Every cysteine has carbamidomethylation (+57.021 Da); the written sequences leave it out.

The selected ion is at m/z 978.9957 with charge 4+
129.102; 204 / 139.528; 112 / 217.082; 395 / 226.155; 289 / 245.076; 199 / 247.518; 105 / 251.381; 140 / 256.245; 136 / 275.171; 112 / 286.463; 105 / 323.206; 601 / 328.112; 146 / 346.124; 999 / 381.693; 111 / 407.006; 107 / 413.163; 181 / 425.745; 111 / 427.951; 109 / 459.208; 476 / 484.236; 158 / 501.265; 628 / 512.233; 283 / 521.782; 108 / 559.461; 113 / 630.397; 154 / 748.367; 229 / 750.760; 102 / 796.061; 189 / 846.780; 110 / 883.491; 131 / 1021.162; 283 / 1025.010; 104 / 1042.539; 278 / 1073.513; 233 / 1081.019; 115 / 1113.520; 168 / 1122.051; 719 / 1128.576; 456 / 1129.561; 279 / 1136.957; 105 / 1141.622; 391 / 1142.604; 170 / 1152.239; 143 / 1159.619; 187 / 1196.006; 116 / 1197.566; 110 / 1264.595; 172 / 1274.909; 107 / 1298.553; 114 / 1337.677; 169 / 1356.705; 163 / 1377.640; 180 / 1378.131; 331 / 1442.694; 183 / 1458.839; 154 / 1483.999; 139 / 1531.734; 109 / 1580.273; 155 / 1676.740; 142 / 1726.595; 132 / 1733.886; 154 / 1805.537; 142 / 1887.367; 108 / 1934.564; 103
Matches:
1. TDELAPPKPPLPEGEVPPPRPPPPEEKDEEFPEQK - 0.90
Mods: none; Formula: C177H270N42O58; Monoisotopic mass: 3911.9469 Da; Share of listed intensity explained: 64%; Bonds covered: 12 of 34; Protein match: Vinculin (VCL, P18206); Position in protein: 855-889; Organism: Homo sapiens; Measured neutral mass: 3911.954 Da; Order not fixed by the main ion series: T1-D2, P6-K8, P9-L11, P12-E13, G14-V16, P19-F31, P32-E33, Q34-K35
Peak assignments: 346.12 is b3; 1122.05 is y19^2; 501.27 is y4; 323.21 is internal-PPK; 459.21 is b4; 1128.58 is y30^3; 217.08 is b2; 1141.62 is b11-H2O; 1378.13 is y24^2 13C; 226.16 is internal-PK; 512.23 is b5-H2O; 1021.16 is y27^3; 1073.51 is y18^2; 748.37 is y19^3; 129.10 is y1-H2O; 245.08 is internal-DE; 1159.62 is b11; 413.16 is internal-PEGE; 1377.64 is y24^2; 1264.60 is y22^2; 1142.60 is b11-NH3; 1113.52 is y19-NH3^2; 484.24 is y4-NH3; 630.40 is internal-PPKPPL; 328.11 is b3-H2O; 1152.24 is y31^3; 275.17 is y2; 1025.01 is y17^2

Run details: Biological source: Homo sapiens. Fragmentation was carried out by HCD.